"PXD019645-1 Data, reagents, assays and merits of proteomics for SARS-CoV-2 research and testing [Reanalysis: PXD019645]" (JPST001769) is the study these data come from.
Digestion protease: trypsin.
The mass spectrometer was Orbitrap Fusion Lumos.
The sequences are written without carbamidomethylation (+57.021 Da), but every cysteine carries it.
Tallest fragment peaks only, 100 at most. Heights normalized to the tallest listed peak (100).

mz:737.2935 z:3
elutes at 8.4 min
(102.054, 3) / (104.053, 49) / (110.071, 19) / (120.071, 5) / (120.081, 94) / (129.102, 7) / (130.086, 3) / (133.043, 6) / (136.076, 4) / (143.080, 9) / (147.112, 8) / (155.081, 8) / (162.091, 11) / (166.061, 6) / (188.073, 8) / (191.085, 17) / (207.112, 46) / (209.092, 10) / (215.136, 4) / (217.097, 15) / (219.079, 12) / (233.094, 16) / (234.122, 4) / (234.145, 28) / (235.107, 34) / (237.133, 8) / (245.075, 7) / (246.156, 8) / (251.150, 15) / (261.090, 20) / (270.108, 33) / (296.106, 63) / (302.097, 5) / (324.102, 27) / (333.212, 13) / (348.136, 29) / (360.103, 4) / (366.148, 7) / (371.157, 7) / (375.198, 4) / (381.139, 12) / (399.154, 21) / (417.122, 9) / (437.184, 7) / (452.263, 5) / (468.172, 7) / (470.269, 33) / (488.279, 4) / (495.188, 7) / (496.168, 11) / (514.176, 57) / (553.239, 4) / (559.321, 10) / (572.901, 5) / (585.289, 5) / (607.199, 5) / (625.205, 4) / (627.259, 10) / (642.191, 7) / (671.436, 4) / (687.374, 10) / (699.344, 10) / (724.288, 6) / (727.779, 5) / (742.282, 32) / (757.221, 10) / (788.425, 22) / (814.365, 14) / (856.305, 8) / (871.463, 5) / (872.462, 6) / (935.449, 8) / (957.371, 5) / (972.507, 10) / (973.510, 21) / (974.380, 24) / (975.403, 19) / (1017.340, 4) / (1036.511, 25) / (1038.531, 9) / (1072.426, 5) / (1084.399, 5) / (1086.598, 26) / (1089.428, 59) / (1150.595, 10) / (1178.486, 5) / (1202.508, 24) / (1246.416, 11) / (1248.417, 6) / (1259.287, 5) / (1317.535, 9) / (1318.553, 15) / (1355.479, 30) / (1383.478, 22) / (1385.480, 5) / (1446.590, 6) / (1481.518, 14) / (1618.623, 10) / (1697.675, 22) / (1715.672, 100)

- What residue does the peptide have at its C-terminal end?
  Lysine, i.e. K.

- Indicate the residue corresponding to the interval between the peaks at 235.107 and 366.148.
  Difference 131.041, in line with methionine (M) (residue mass 131.040).

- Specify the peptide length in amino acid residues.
  Residue count: 19.

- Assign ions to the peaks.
  * 147.112 = y1 +K
* 234.145 = y2 +S
* 333.212 = y3 +V
* 470.269 = y4 +H
* 585.289 = y5 +D
* 699.344 = y6 +N
* 814.365 = y7 +D
* 1089.428 = y9 +DC
* 1202.508 = y10 +L
* 1317.535 = y11 +D
* 1446.590 = y12 +E
* 1618.623 = y14 +GD
* 1715.672 = y15 +P
* 235.107 = b2 +FS
* 366.148 = b3 +M
* 495.188 = b4 +E
* 129.102 = y1-18
* 130.086 = y1-17
* 452.263 = y4-18
* 957.371 = y8-17
* 1697.675 = y15-18
* 217.097 = b2-18
* 348.136 = b3-18
* 207.112 = a2
* 155.081 = internal PG
* 191.085 = internal SM-28
* 219.079 = internal SM
* 233.094 = internal ME-28
* 237.133 = internal HV
* 245.075 = internal DE
* 261.090 = internal ME
* 270.108 = internal PGD
* 302.097 = internal GDE
* 360.103 = internal DED
* 417.122 = internal GDED
* 514.176 = internal PGDED
* 627.259 = internal PGDEDL
* 102.054 = imm E
* 104.053 = imm M
* 110.071 = imm H
* 120.081 = imm F
* 133.043 = imm C(cam)

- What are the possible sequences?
  FSMEPGDEDLDCDNDHVSK (confident, 99%)

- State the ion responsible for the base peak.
  m/z 1715.672, ion y15, the last 15 residues (PGDEDLDCDNDHVSK), charge 1+.

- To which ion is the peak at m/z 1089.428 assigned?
  Peak at m/z 1089.428, assigned y9: the last 9 residues (DCDNDHVSK), charge 1+.

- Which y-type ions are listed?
  y1, y2, y3, y4, y5, y6, y7, y9, y10, y11, y12, y14 and y15.

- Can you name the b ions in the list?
  b2, b3 and b4.